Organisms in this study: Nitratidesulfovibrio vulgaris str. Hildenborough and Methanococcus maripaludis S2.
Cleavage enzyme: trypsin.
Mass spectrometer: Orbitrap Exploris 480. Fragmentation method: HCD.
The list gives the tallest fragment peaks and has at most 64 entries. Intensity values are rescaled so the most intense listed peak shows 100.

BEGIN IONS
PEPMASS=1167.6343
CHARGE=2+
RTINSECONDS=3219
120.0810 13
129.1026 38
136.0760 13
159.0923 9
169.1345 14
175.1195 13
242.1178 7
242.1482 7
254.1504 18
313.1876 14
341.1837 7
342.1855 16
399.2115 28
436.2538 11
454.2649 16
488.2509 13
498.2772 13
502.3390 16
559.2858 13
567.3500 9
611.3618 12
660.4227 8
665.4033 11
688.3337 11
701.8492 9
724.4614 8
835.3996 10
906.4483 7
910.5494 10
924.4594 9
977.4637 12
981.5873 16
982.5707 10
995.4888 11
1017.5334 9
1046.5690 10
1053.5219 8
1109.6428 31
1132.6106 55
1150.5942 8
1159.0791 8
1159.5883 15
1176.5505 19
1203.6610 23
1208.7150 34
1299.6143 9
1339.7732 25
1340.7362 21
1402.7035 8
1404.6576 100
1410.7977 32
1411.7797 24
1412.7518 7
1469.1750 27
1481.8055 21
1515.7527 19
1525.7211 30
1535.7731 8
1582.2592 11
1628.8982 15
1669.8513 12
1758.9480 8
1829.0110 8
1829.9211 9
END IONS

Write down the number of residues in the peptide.
Its length is 22 residues.

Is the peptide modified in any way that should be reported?
No, none to report.

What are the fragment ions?
- 175.1195: y1 +R
- 399.2115: y3 +HS
- 498.2772: y4 +V
- 611.3618: y5 +L
- 910.5494: y8 +SVL
- 981.5873: y9 +A
- 1109.6428: y10 +Q
- 1208.7150: y11 +V
- 1339.7732: y12 +M
- 1410.7977: y13 +A
- 1481.8055: y14 +A
- 1628.8982: y15 +F
- 924.4594: b9
- 995.4888: b10 +A
- 254.1504: b3-H2O
- 488.2509: b5-H2O
- 559.2858: b6-H2O
- 688.3337: b7-H2O
- 835.3996: b8-H2O
- 906.4483: b9-H2O
- 977.4637: b10-H2O
- 120.0810: imm(F)
- 136.0760: imm(Y)

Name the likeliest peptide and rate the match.
ATVYAAEFAAMVQASVLLVHSR (probable, 90%)

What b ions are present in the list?
b9 and b10.